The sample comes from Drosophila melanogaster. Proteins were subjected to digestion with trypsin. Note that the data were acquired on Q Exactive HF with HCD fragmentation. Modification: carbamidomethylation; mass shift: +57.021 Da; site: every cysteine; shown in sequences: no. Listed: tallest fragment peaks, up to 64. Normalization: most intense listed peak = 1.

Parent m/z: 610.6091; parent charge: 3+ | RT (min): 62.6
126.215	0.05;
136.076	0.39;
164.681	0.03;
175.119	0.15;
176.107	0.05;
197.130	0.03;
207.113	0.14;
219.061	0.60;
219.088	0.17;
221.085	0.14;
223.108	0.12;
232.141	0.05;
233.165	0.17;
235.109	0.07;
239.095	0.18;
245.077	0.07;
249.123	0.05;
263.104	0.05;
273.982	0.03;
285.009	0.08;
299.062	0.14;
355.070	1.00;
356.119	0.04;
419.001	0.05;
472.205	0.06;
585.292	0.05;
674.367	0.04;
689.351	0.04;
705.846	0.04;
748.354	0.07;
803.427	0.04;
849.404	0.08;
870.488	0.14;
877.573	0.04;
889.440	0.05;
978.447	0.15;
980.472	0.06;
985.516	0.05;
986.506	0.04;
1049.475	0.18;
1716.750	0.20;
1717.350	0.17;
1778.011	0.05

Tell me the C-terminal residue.
R, arginine.

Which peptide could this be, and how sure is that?
IFDEFEAETYLCHR
Match confidence: 0.99
Other possibilities: none found

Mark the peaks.
175.119 [y1], 472.205 [y3], 585.292 [y4], 748.354 [y5], 849.404 [y6], 978.447 [y7], 1049.475 [y8], 1716.750 [y13], 233.165 [a2], 136.076 [immonium Y]